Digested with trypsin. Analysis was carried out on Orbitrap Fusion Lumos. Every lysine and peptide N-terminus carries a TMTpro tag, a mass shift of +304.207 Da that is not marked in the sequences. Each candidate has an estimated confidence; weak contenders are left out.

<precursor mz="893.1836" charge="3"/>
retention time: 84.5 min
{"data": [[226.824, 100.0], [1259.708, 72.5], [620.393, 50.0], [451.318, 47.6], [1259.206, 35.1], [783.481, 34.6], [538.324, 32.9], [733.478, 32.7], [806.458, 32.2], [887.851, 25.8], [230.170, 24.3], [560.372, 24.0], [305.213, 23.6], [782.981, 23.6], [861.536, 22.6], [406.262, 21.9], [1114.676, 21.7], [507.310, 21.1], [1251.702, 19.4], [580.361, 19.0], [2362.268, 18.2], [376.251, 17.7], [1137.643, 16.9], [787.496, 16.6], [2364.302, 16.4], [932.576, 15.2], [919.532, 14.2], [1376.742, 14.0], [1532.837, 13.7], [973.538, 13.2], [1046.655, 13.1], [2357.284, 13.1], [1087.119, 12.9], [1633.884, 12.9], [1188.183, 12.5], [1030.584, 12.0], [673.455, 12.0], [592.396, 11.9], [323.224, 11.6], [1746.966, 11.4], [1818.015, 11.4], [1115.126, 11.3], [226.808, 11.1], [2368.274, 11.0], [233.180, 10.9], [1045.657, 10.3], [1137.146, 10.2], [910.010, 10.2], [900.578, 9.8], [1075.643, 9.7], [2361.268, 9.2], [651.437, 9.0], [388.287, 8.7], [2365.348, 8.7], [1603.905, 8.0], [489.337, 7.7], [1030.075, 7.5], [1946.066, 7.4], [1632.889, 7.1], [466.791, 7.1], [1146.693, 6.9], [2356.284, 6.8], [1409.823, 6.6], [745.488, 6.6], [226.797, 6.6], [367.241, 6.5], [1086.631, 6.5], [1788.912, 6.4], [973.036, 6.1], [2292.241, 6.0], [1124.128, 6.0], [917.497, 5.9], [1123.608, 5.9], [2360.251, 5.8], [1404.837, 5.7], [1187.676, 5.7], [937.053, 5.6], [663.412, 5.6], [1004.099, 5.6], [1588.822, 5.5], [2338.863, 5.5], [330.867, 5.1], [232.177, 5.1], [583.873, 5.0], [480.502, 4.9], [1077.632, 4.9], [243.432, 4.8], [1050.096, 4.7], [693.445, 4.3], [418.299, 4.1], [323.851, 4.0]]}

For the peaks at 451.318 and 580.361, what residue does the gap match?
It works out to 129.043, which fits glutamate (E) (residue mass 129.043).

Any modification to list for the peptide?
Modifications to report: none.

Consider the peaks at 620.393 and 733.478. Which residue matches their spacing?
The match is leucine or isoleucine (L/I): gap 113.085, residue mass 113.084.

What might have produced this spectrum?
{"TTLLQAITGVNADRLPEEK": "high"}

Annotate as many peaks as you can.
451.32 -> y1 | 580.36 -> y2 | 806.46 -> y4 | 1075.64 -> y6 | 538.32 -> y6++ | 1632.89 -> y12 | 973.04 -> y15++ | 406.26 -> b1 | 507.31 -> b2 | 620.39 -> b3 | 733.48 -> b4 | 861.54 -> b5 | 932.58 -> b6 | 1045.66 -> b7 | 592.40 -> a3 | 305.21 -> whole tag | 973.54 -> y15++ isotope | 1046.66 -> b7 isotope | 1633.88 -> y12 isotope

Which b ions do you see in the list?
b1, b2, b3, b4, b5, b6 and b7.